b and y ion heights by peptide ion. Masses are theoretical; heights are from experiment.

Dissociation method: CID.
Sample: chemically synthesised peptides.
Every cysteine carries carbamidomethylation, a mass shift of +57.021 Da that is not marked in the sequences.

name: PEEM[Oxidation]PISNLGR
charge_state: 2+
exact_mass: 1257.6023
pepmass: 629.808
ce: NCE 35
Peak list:
756.436[100.00] (y7)
503.181[32.01] (b4)
1032.514[29.00] (y9)
546.299[26.00] (y5)
903.472[20.00] (y8)
356.145[16.00] (b3)
227.103[13.00] (b2)
459.267[8.00] (y4)
713.317[7.00] (b6)
516.761[6.00] (y9 2+)
345.224[5.00] (y3)
378.722[5.00] (y7 2+)
600.233[4.00] (b5)
659.383[4.00] (y6)
232.140[3.00] (y2)
1161.557[3.00] (y10)
452.239[2.00] (y8 2+)
581.282[2.00] (y10 2+)
800.349[2.00] (b7)
914.392[2.00] (b8)
1027.476[2.00] (b9)

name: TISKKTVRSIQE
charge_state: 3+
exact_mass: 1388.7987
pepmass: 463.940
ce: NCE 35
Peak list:
588.341[100.00] (y10 2+)
621.880[95.36] (b11 2+)
557.851[16.92] (b10 2+)
558.361[16.92] (b5)
148.060[13.84] (y1)
215.139[13.84] (b2)
430.266[6.15] (b4)
544.825[6.15] (y9 2+)
632.336[6.15] (y5)
644.883[6.15] (y11 2+)
501.309[3.08] (b9 2+)
276.119[1.54] (y2)
416.730[1.54] (y7 2+)
480.777[1.54] (y8 2+)
832.452[1.54] (y7)

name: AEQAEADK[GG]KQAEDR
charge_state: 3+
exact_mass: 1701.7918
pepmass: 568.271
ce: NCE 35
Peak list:
751.863[100.00] (y12 2+)
687.834[83.01] (y11 2+)
652.315[42.99] (y10 2+)
494.762[33.01] (y7 2+)
587.794[27.00] (y9 2+)
490.226[18.01] (y4)
529.225[14.00] (b5)
552.276[13.00] (y8 2+)
201.087[11.00] (b2)
642.813[10.00] (b11 2+)
715.289[10.00] (b7)
329.146[9.00] (b3)
607.294[8.00] (b10 2+)
618.284[8.00] (y5)
707.334[8.00] (b12 2+)
290.146[7.00] (y2)
400.183[7.00] (b4)
419.188[6.00] (y3)
600.262[6.00] (b6)
543.265[5.00] (b9 2+)
764.847[5.00] (b13 2+)
816.385[3.00] (y13 2+)
175.119[2.00] (y1)
373.693[2.00] (y6 2+)
957.427[2.00] (b8)
1085.522[2.00] (b9)
479.217[1.00] (b8 2+)

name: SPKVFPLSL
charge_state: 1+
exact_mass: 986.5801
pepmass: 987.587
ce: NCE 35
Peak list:
559.324[100.00] (b5)
803.503[71.00] (y7)
856.493[49.00] (b8)
576.339[31.01] (y5)
769.461[28.00] (b7)
429.271[20.00] (y4)
412.255[14.00] (b4)
675.408[4.00] (y6)
313.187[3.00] (b3)
656.377[3.00] (b6)
900.555[3.00] (y8)